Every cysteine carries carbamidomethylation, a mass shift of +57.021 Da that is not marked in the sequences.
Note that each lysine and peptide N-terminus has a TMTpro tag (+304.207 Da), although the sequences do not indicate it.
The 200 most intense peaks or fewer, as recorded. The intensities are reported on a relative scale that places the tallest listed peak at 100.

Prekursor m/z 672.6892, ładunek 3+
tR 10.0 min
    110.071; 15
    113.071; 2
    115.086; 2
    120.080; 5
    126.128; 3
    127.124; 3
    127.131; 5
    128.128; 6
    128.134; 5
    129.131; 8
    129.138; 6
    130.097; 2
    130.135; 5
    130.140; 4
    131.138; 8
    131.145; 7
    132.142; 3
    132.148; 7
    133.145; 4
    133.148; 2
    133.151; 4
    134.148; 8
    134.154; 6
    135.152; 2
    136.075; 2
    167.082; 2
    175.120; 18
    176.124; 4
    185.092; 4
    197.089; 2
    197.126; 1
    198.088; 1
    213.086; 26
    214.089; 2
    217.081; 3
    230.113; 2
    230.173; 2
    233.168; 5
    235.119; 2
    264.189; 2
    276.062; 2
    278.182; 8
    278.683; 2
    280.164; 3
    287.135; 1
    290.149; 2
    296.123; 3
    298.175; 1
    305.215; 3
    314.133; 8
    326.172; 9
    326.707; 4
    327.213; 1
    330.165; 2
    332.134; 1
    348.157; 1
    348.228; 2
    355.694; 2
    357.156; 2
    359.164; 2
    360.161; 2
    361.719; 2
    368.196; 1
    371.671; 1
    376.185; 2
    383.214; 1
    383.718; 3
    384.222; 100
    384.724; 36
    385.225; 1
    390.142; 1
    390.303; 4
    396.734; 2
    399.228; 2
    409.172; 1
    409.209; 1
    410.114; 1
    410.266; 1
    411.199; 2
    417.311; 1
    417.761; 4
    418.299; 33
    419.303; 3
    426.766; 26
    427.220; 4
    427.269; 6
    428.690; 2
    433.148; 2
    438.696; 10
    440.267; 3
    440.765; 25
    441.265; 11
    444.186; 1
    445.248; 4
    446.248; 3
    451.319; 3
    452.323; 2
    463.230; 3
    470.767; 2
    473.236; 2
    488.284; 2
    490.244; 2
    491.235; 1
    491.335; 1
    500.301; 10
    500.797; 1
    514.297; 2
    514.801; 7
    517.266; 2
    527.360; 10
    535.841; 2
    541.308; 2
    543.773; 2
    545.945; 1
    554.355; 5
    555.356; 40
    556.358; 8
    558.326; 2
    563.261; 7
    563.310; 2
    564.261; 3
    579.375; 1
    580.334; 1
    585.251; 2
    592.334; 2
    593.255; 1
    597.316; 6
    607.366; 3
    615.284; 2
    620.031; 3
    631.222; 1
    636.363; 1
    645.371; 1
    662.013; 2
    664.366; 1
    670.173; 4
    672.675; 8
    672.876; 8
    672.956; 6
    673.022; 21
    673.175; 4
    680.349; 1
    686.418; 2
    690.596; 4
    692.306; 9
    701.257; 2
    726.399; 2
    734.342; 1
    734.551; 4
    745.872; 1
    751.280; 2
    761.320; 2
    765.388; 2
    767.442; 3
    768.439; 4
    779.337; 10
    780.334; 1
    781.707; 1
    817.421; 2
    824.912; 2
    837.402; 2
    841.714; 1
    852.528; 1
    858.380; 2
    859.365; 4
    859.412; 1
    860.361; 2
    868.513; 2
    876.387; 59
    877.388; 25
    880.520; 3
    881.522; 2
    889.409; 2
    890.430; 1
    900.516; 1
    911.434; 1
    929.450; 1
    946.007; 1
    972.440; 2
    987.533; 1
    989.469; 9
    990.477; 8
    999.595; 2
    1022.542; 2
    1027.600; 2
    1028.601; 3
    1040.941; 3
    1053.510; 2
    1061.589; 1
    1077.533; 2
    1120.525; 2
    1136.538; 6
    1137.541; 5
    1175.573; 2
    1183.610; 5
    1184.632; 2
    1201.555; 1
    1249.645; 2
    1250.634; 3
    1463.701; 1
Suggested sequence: LHPDIFLPSEICDR [99%]
Calculated monoisotopic mass: 2015.0471 Da | Mass error: -0.7 ppm | Matched intensity: 69% | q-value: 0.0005 | Protein: Protein zer-1 homolog (ZER1, Q7Z7L7) | Location: 36-49 | Species: Homo sapiens | Order taken from the database: I11-C12
Annotation:
110.071 → imm(H)
120.080 → imm(F)
126.128 → reporter
127.124 → reporter
127.131 → reporter
128.128 → reporter
128.134 → reporter
129.131 → reporter
129.138 → reporter
130.135 → reporter
130.140 → reporter
131.138 → reporter
131.145 → reporter
132.142 → reporter
132.148 → reporter
133.145 → reporter
133.148 → reporter
133.151 → reporter
134.148 → reporter
134.154 → reporter
135.152 → reporter
167.082 → internal-PS-18
175.120 → y(1)
176.124 → y(1) 13C
185.092 → internal-PS
213.086 → internal-PD
214.089 → internal-PD 13C
217.081 → y(3)-17(2+)
235.119 → internal-HP
276.062 → internal-CD
278.182 → b(2)(2+)
278.683 → b(2)(2+) 13C
280.164 → internal-LPS-18
290.149 → y(2)
296.123 → internal-PSE-18
298.175 → internal-LPS
305.215 → tag ion
314.133 → internal-PSE
326.172 → internal-PDI
326.707 → b(3)(2+)
330.165 → internal-SEI
376.185 → internal-DIF
384.222 → b(4)(2+)
384.724 → b(4)(2+) 13C
385.225 → b(4)(2+) 13C2
390.303 → a(1)
418.299 → b(1)
419.303 → b(1) 13C
427.220 → internal-LPSE
433.148 → y(3)-17
438.696 → y(7)(2+)
440.765 → b(5)(2+)
441.265 → b(5)(2+) 13C
445.248 → internal-FLPS
463.230 → internal-HPDI
473.236 → internal-PDIF
514.297 → b(6)(2+)
527.360 → a(2)
555.356 → b(2)
556.358 → b(2) 13C
563.261 → y(4)
564.261 → y(4) 13C
692.306 → y(5)
761.320 → y(6)-18
767.442 → b(4)
779.337 → y(6)
780.334 → y(6) 13C
852.528 → a(5)
858.380 → y(7)-18
859.365 → y(7)-17
860.361 → y(7)-17 13C
876.387 → y(7)
877.388 → y(7) 13C
880.520 → b(5)
881.522 → b(5) 13C
972.440 → y(8)-17
989.469 → y(8)
990.477 → y(8) 13C
999.595 → a(6)
1027.600 → b(6)
1136.538 → y(9)
1137.541 → y(9) 13C
1249.645 → y(10)

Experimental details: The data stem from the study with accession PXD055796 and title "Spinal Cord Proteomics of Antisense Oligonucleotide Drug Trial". Material from Homo sapiens was analysed. Sample conditions: run type: fraction series; material: spinal cord tissue; extract: high-pH reversed-phase peptide fraction; fraction: 86. Digestion was done with trypsin. MS/MS on Orbitrap Astral, fragmentation by HCD.